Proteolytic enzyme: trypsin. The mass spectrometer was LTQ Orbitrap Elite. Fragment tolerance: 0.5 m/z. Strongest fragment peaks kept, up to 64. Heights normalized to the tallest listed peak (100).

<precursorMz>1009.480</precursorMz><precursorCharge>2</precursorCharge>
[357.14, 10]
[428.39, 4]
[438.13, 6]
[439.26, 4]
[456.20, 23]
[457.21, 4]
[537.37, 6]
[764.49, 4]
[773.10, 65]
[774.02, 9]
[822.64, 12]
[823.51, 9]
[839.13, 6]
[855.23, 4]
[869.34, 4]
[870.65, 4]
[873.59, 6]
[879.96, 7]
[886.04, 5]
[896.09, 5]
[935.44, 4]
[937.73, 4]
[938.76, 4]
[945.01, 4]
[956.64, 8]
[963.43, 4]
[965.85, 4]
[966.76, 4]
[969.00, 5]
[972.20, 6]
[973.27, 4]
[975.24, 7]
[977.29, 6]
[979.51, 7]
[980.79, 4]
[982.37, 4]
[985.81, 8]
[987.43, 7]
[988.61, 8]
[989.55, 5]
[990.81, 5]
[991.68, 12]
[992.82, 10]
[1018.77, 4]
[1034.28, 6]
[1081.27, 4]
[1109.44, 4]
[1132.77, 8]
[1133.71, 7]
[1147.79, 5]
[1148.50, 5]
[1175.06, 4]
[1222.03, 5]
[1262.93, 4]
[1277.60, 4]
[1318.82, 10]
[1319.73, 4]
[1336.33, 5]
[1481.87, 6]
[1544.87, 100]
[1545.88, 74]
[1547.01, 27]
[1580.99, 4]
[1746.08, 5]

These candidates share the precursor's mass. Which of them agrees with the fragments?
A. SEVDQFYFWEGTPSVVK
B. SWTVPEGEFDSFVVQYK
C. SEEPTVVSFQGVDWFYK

Choose B, SWTVPEGEFDSFVVQYK. The counts of b and y ions that match are 2 for A, 14 for B and 2 for C.

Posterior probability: 99%
Ion assignments: 357.14 -> b3-H2O; 456.20 -> b4-H2O; 457.21 -> b4-H2O 13C; 537.37 -> y4; 773.10 -> y13 2+; 822.64 -> y14 2+; 870.65 -> y7; 985.81 -> y8; 1132.77 -> y9; 1133.71 -> y9 13C; 1148.50 -> b10; 1318.82 -> y11; 1319.73 -> y11 13C; 1481.87 -> b13; 1544.87 -> y13; 1545.88 -> y13 13C; 1580.99 -> b14